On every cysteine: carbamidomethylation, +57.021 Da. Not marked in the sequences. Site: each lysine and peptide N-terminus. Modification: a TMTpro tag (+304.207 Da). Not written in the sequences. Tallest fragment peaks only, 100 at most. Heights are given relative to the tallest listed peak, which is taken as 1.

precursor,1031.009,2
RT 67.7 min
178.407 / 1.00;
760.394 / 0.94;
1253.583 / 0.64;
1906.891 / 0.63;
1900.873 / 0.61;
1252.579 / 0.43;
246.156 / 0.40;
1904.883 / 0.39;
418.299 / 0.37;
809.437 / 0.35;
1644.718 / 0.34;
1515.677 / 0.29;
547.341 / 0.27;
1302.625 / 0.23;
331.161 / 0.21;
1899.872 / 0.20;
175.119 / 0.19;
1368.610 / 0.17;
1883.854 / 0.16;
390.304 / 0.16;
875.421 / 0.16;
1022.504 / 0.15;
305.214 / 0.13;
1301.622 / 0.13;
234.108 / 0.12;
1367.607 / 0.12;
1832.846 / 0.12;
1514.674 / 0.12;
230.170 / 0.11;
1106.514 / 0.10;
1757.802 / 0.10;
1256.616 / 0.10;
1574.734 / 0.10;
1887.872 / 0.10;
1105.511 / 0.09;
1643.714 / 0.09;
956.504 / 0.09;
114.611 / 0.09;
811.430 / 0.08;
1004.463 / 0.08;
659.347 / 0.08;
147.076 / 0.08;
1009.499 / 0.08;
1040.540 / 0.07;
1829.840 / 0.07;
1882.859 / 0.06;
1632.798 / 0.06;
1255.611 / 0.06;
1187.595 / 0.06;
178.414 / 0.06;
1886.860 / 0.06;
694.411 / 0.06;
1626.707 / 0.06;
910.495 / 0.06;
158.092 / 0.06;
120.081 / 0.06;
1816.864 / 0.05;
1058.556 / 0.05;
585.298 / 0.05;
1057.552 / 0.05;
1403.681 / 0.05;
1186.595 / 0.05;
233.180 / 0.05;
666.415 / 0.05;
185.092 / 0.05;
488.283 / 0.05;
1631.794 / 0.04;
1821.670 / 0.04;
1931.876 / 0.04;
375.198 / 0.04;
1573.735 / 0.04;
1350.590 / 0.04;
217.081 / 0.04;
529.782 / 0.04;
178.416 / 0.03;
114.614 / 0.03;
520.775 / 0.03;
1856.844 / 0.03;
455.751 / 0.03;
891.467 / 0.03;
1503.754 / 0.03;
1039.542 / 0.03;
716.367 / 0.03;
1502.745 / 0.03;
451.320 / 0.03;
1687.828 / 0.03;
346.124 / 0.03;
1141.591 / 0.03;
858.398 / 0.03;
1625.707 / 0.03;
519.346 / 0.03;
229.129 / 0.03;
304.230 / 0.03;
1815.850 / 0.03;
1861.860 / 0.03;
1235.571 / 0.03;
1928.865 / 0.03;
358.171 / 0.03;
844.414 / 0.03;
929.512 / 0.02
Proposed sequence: LEFDFTEDTGNIEAR (confidence 99%)
Formula: C84[13C]7H138N20[15N]2O32
Theoretical neutral mass: 2060.0023 Da
Bond coverage: 13 of 14
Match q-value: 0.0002
Source protein: Transforming acidic coiled-coil-containing protein 1 (TACC1, O75410)
Location: 320-334
Organism: Homo sapiens
Precursor neutral mass: 2060.003 Da
Peak assignments: 120.081 (immonium F), 158.092 (y1-NH3), 175.119 (y1), 229.129 (y2-NH3), 246.156 (y2), 305.214 (tag ion), 346.124 (int. TED), 358.171 (y3-NH3), 375.198 (y3), 390.304 (a1), 418.299 (b1), 488.283 (y4), 519.346 (a2), 547.341 (b2), 585.298 (y5-NH3), 659.347 (y6), 666.415 (a3), 694.411 (b3), 760.394 (y7), 809.437 (b4), 858.398 (y8-NH3), 875.421 (y8), 956.504 (b5), 1004.463 (y9), 1039.542 (b6-H2O), 1057.552 (b6), 1058.556 (b6 M+1), 1105.511 (y10), 1106.514 (y10 M+1), 1186.595 (b7), 1187.595 (b7 M+1), 1252.579 (y11), 1253.583 (y11 M+1), 1301.622 (b8), 1350.590 (y12-NH3), 1367.607 (y12), 1368.610 (y12 M+1), 1514.674 (y13), 1573.735 (b11), 1625.707 (y14-H2O), 1643.714 (y14), 1815.850 (b13), 1816.864 (b13 M+1)

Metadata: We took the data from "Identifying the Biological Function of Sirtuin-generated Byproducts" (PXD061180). The specimen is from Homo sapiens. Recorded for this sample: strain: HCT116; material: cell lysate; extract: soluble fraction after 48-58 °C heat gradient; multiplexed treatments: water control, O-acetyl-ADP-ribose, ADP-ribose, nicotinamide, NAD, AMP (1 mM each). Cleaved with trypsin. MS instrument: Orbitrap Fusion Lumos | fragmentation: HCD.